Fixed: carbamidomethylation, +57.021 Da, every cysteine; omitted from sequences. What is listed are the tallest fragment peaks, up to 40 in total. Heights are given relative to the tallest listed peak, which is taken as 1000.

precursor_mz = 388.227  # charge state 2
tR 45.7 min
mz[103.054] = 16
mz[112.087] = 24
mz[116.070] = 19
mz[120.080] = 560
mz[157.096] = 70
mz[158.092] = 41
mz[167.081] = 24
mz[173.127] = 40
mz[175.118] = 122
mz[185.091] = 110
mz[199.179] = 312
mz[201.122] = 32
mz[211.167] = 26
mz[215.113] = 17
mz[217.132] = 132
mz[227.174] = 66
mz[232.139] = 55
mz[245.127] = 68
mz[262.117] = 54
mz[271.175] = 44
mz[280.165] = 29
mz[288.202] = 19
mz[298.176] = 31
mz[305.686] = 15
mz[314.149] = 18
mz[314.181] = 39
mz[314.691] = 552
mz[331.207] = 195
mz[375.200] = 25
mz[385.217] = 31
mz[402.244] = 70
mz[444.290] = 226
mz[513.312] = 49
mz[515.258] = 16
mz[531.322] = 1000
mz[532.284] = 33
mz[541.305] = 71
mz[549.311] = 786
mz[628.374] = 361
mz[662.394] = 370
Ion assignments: y1+ +R = 175.118, y2+ +L = 288.202, y4+ +VG = 444.290, y5+ +S = 531.322, b2+ +LM = 245.127, y1-NH3+ = 158.092, y2-NH3+ = 271.175, y5-H2O+ = 513.312, b3-H2O+ = 314.149, imm(R-NH3) = 112.087
Match: LMSVGLR, probability 0.95
Molecular formula: C33H62N10O9S; Share of listed intensity explained: 28%; Bond coverage: 4 of 6; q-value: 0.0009; From protein: F-box/LRR-repeat protein 2-like (LOC116292081, A0A6P8HRB1); Protein positions: 568-574; Observed mass: 774.439 Da

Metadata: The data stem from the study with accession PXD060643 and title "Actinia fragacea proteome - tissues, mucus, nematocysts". The origin of the sample is Actinia fragacea. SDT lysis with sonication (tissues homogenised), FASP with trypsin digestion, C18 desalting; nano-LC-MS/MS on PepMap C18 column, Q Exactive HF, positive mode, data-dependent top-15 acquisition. Sample conditions: extract: SDT buffer protein extract, trypsin digest. The digest was prepared with trypsin. MS instrument: Q Exactive HF.